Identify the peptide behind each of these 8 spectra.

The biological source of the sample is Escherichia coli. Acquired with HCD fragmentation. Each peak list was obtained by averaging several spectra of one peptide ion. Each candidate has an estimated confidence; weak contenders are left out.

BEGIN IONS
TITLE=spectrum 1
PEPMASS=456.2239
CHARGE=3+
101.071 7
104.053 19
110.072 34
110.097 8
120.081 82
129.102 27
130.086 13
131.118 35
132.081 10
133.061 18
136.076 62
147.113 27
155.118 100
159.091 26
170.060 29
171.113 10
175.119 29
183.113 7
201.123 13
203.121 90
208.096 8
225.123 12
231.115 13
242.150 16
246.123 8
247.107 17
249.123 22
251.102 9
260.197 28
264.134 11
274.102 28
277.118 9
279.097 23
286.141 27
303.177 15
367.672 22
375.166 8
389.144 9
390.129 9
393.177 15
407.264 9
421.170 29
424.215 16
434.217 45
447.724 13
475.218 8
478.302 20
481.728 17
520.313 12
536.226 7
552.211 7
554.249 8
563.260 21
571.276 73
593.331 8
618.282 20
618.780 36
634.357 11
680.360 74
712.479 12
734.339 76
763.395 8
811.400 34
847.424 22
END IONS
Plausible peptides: {"IQYDIYHMQR": 0.99}
Elemental formula: C61H91N17O17S
Monoisotopic mass: 1365.6500 Da
Explained intensity: 37%
Source protein: Hydroxypyruvate isomerase (hyi, P30147)
Annotation: {"y5": 734.339, "y4": 571.276, "imm. Y": 136.076, "y3": 434.217, "y9-NH3 2+": 618.780, "imm. H": 110.072, "y1": 175.119, "y4 2+": 286.141, "y5 2+": 367.672, "y6": 847.424, "y8 2+": 563.260, "y9-H2O 2+": 618.282, "imm. M": 104.053, "y7 2+": 481.728, "b2": 242.150, "y6 2+": 424.215, "y2": 303.177, "b2-NH3": 225.123, "y4-NH3": 554.249, "imm. Q": 101.071}

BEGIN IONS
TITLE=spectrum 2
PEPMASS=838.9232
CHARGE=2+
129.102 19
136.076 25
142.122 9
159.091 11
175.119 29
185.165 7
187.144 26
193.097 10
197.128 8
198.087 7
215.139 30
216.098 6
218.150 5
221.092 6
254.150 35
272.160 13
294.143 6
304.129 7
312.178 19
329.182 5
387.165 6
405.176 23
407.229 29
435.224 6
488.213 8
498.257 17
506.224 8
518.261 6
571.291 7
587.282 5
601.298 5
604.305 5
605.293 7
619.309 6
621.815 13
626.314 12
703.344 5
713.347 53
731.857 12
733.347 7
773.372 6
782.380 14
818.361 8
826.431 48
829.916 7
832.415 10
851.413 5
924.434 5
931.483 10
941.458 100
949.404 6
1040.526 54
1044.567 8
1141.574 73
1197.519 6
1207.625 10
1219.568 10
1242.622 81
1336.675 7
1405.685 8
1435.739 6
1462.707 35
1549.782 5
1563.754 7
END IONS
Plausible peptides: {"ITGYTTVDISQWHR": 0.99}
Elemental formula: C75H113N21O23
Monoisotopic mass: 1675.8318 Da
Explained intensity: 80%
Annotation: {"y7": 941.458, "y10": 1242.622, "y9": 1141.574, "y8": 1040.526, "y5": 713.347, "y6": 826.431, "y12": 1462.707, "b3-H2O": 254.150, "b2": 215.139, "a4": 407.229, "y1": 175.119, "a2": 187.144, "imm. Y": 136.076, "y2": 312.178, "y3": 498.257, "y13 2+": 782.380, "b3": 272.160, "y10 2+": 621.815, "y12 2+": 731.857, "y4": 626.314, "imm. W": 159.091, "internal-GY-CO": 193.097, "b2-H2O": 197.128, "y11": 1405.685, "internal-SQ-H2O": 198.087, "parent-H2O 2+": 829.916, "y13": 1563.754, "y9 2+": 571.291, "b6-H2O": 619.309, "y13-H2O 2+": 773.372, "internal-GY": 221.092, "internal-SQ": 216.098, "b4": 435.224, "b5-H2O": 518.261, "b8": 851.413, "y7-NH3": 924.434, "y11 2+": 703.344, "internal-ISQ": 329.182}

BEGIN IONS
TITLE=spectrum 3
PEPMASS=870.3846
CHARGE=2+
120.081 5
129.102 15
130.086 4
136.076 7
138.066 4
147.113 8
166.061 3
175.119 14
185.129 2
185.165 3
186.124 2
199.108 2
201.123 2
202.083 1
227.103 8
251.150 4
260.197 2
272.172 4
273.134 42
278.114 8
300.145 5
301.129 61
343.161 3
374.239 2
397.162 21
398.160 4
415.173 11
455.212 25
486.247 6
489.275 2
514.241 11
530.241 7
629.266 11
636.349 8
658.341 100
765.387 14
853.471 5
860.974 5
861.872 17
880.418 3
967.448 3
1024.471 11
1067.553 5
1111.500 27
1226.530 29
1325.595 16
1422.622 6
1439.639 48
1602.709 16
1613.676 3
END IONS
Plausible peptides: {"HYNVDSGSDEFNSIR": 0.99}
Elemental formula: C73H106N22O28
Monoisotopic mass: 1738.7547 Da
Explained intensity: 65%
Source protein: Uncharacterized zinc-type alcohol dehydrogenase-like protein YdjL (ydjL, P77539)
Annotation: {"b2": 301.129, "y13": 1439.639, "a2": 273.134, "y11": 1226.530, "y10": 1111.500, "b3-H2O": 397.162, "parent-NH3 2+": 861.872, "y12": 1325.595, "y14": 1602.709, "y1": 175.119, "y6": 765.387, "b5": 629.266, "b4": 514.241, "b3": 415.173, "y9": 1024.471, "internal-YN": 278.114, "y5": 636.349, "imm. Y": 136.076, "y13-NH3": 1422.622, "a4": 486.247, "imm. F": 120.081, "b3-H2O 13C": 398.160, "y8": 967.448, "y7": 880.418, "y4": 489.275, "internal-SI": 201.123, "internal-NS": 202.083}

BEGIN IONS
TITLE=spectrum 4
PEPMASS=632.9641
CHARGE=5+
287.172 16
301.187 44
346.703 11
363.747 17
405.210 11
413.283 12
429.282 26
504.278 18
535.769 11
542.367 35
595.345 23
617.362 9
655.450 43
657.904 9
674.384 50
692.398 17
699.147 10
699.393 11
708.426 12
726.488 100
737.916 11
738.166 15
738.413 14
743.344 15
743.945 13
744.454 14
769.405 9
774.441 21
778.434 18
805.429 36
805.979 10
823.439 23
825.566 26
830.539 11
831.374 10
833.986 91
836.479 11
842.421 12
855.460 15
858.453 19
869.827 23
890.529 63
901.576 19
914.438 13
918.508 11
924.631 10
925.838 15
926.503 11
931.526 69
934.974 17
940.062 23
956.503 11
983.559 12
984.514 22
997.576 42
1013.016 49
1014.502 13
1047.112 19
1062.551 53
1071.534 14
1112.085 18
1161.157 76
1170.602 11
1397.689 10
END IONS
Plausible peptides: {"IVGVGQTGKPMVDVIGWRLDDVVALIKGPK": 0.99}
Elemental formula: C144H242N38O39S
Monoisotopic mass: 3159.7842 Da
Explained intensity: 49%
Source protein: Tail-specific protease (prc, P23865)
Annotation: {"y7": 726.488, "y15 2+": 833.986, "y21 2+": 1161.157, "y26 3+": 931.526, "y16 2+": 890.529, "y3": 301.187, "y6": 655.450, "y18 2+": 997.576, "y5": 542.367, "y4": 429.282, "y17 2+": 940.062, "y24 3+": 869.827, "y21 3+": 774.441, "y19 2+": 1047.112, "y7 2+": 363.747, "internal-TGK": 287.172, "y8 2+": 413.283, "y28 3+": 983.559, "y9": 924.631}

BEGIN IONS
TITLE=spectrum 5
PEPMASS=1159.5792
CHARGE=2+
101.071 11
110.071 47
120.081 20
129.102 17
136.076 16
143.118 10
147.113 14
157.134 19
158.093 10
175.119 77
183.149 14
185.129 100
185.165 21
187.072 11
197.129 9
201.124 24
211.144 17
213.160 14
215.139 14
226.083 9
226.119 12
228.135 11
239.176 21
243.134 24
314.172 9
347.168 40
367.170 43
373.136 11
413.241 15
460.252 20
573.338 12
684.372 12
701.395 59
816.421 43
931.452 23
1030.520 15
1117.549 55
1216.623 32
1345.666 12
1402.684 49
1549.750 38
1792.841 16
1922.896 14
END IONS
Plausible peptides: {"IAVIENEFGEVSVDDQLIGDR": 0.98}
Elemental formula: C100H160N26O37
Monoisotopic mass: 2317.1438 Da
Explained intensity: 73%
Source protein: Zinc chaperone YjiA (yjiA, P24203)
Annotation: {"b2": 185.129, "y1": 175.119, "y6": 701.395, "y10": 1117.549, "y13": 1402.684, "y7": 816.421, "y3": 347.168, "y14": 1549.750, "y11": 1216.623, "internal-IE": 243.134, "y8": 931.452, "internal-VI-CO": 185.165, "imm. F": 120.081, "y4": 460.252, "a2": 157.134, "y16": 1792.841, "y9": 1030.520, "internal-AVIE": 413.241, "internal-VI": 213.160, "internal-IE-CO": 215.139, "y12": 1345.666, "y6-NH3": 684.372, "y5": 573.338, "internal-ENE": 373.136, "imm. Q": 101.071, "internal-GE": 187.072, "y1-NH3": 158.093}

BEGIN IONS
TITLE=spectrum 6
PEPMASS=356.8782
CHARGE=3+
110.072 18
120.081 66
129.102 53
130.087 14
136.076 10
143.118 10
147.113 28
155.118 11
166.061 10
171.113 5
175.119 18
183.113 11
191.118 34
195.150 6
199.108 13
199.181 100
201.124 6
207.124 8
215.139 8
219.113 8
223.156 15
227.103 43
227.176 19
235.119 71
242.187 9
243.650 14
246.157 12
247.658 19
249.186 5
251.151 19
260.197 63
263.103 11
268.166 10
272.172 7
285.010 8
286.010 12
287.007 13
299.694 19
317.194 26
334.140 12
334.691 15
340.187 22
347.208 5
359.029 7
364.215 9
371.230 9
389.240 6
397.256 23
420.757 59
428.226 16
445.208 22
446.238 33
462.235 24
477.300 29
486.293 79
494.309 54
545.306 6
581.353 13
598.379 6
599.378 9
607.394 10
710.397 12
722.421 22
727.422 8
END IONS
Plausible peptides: {"KAFDLPHIK": 0.99}
Elemental formula: C51H81N13O12
Monoisotopic mass: 1067.6128 Da
Explained intensity: 34%
Source protein: Nicotinate phosphoribosyltransferase (pncB, P18133)
Annotation: {"imm. F": 120.081, "y2": 260.197, "y4": 494.309, "y1-H2O": 129.102, "y1": 147.113, "b4": 462.235, "y3": 397.256, "b4-NH3": 445.208, "y6": 722.421, "y4 2+": 247.658, "imm. H": 110.072, "y1-NH3": 130.087, "internal-AFD": 334.140, "b2-NH3": 183.113, "y5": 607.394, "y2-H2O": 242.187, "b3": 347.208}

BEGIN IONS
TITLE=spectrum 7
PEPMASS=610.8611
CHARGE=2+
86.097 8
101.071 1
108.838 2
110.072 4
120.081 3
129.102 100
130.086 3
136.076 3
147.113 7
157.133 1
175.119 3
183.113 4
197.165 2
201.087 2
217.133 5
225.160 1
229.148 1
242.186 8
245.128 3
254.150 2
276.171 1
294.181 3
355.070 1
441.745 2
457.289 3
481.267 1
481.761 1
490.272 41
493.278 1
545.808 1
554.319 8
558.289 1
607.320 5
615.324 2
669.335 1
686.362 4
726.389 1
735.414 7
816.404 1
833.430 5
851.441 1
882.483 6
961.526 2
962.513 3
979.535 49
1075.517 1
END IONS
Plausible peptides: {"IKPFKNQAFK": 0.99}
Elemental formula: C59H93N15O13
Monoisotopic mass: 1219.7077 Da
Explained intensity: 86%
Source protein: Alkyl hydroperoxide reductase C (ahpC, P0AE08)
Annotation: {"y1-H2O": 129.102, "y8": 979.535, "y8 2+": 490.272, "imm. L/I": 86.097, "y9 2+": 554.319, "b2": 242.186, "y6": 735.414, "y1": 147.113, "y7": 882.483, "internal-PF-CO": 217.133, "y5": 607.320, "internal-PFKNQA": 686.362, "internal-PF": 245.128, "y1-NH3": 130.086, "y2": 294.181, "imm. F": 120.081, "y8-NH3": 962.513, "internal-PFKNQ": 615.324, "y7 2+": 441.745, "y8-NH3 2+": 481.761, "b2-NH3": 225.160, "imm. Q": 101.071, "y4": 493.278, "y9-NH3 2+": 545.808, "y2-H2O": 276.171}

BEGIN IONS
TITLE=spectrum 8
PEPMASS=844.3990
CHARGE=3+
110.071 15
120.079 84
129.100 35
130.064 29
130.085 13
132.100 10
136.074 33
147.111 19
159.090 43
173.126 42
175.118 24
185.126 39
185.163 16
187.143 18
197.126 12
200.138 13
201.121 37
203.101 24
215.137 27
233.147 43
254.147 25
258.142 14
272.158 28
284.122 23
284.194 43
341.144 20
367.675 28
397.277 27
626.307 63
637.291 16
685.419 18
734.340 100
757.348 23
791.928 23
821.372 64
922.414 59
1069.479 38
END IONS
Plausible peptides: {"IAVLITDEFEDSEFTSPADEFR": 0.90}
Elemental formula: C113H167N25O41
Monoisotopic mass: 2530.1751 Da
Explained intensity: 51%
Source protein: Protein/nucleic acid deglycase 2 (yhbO, P45470)
Annotation: {"y6": 734.340, "imm. F": 120.079, "y7": 821.372, "y8": 922.414, "b3": 284.194, "b2": 185.126, "y9": 1069.479, "y6 2+": 367.675, "internal-IT": 215.137, "b4": 397.277, "y1": 175.118, "internal-PAD": 284.122, "internal-IT-CO": 187.143, "y5": 637.291, "internal-IT-H2O": 197.126}